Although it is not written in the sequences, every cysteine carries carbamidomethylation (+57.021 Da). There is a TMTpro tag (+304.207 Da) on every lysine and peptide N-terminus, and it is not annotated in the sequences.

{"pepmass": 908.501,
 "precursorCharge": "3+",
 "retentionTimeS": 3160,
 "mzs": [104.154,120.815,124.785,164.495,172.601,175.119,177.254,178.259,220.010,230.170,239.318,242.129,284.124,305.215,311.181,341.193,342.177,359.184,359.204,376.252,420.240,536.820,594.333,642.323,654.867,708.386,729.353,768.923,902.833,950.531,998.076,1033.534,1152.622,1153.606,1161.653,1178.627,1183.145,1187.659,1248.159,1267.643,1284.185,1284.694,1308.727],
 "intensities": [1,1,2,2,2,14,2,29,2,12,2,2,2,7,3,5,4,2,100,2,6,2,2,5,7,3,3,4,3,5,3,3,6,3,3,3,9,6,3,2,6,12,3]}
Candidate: DGKYDLDFKSPADPSR, 99%
Intensity explained: 66%; Backbone bonds with an ion: 9 of 15
Labelled peaks: 175.12 -> y1 | 359.20 -> y3 | 642.32 -> y6 | 729.35 -> y7 | 1161.65 -> y8 | 1308.73 -> y9 | 654.87 -> y9++ | 768.92 -> y11++ | 1152.62 -> y15++ | 420.24 -> b1 | 536.82 -> b4++ | 1187.66 -> b5 | 594.33 -> b5++ | 708.39 -> b7++ | 998.08 -> b9++ | 1183.15 -> b13++ | 341.19 -> y3-H2O | 342.18 -> y3-NH3 | 902.83 -> p-NH3+++ | 284.12 -> internal PAD | 305.22 -> intact tag

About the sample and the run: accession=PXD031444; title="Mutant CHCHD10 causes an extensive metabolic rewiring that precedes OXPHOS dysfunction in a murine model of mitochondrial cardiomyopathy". The biological source of the sample is Mus musculus. Recorded for this sample: material: heart. Proteins were digested with trypsin. The instrument was Orbitrap Fusion Lumos, and the fragmentation method was HCD.